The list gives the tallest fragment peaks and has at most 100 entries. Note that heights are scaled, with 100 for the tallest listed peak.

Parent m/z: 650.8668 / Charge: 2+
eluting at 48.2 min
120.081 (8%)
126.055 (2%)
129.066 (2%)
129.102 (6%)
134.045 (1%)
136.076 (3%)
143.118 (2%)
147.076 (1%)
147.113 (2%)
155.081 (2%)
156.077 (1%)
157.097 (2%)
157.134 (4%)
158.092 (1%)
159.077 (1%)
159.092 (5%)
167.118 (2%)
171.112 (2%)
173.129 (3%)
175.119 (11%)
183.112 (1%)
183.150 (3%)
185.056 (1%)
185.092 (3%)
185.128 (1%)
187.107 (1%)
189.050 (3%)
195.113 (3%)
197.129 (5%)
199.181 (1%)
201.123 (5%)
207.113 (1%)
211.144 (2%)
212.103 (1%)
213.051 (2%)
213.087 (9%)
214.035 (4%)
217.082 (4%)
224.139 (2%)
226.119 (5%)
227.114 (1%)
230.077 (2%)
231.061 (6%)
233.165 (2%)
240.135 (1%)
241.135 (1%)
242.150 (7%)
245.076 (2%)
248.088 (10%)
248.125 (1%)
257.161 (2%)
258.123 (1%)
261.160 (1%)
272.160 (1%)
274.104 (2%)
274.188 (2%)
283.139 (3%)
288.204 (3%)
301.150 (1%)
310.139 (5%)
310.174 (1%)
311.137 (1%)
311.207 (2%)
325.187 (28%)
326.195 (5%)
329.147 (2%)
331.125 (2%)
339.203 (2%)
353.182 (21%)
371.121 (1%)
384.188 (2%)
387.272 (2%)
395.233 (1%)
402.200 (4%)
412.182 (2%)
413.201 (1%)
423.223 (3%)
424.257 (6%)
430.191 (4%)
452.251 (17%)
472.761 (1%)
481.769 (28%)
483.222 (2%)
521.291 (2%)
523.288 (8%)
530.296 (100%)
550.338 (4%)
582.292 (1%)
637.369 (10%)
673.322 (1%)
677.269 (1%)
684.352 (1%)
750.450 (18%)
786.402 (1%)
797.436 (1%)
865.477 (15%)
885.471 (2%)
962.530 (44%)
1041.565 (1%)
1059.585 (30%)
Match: GALPPDLSYIVR
Reliability: high
Modified residues: none | Elemental formula: C60H97N15O17 | Precursor mass error: +0.3 ppm | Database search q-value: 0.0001 | From protein: Cytochrome c1, heme protein, mitochondrial (Cyc1, Q9D0M3) | Residues: 191-202 | Organism: Mus musculus | Precursor neutral mass: 1299.719 Da | Cleavage: one end was not made by the enzyme
Marked peaks:
129.066	b2
136.076	Y immonium
157.134	AL-CO internal
158.092	y1-NH3
167.118	PP-CO internal
173.129	LS-CO internal
175.119	y1
183.112	LS-H2O internal
183.150	LP-CO internal
185.092	PD-CO internal
185.128	AL internal
195.113	PP internal
201.123	LS internal
211.144	LP internal
213.087	PD internal
224.139	b3-H2O
242.150	b3
257.161	y2-NH3
274.188	y2
310.139	PPD internal
311.207	a4
339.203	b4
387.272	y3
413.201	PDLS internal
423.223	LPPD internal
472.761	y8-H2O++
481.769	y8++
521.291	y9-H2O++
530.296	y9++
550.338	y4
637.369	y5
673.322	PPDLSY internal
750.450	y6
865.477	y7
962.530	y8
1041.565	y9-H2O
1059.585	y9

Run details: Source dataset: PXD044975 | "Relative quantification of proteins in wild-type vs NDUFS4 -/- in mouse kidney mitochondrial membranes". The sample analysed here came from Mus musculus. Conditions of this sample: material: kidney mitochondrial membranes; genotype: Ndufs4 knockout (-/-); health: Leigh syndrome model; time: age 4-5 weeks. Proteins were digested with trypsin. Mass spectrometer: Q Exactive HF. Fragmentation method: HCD.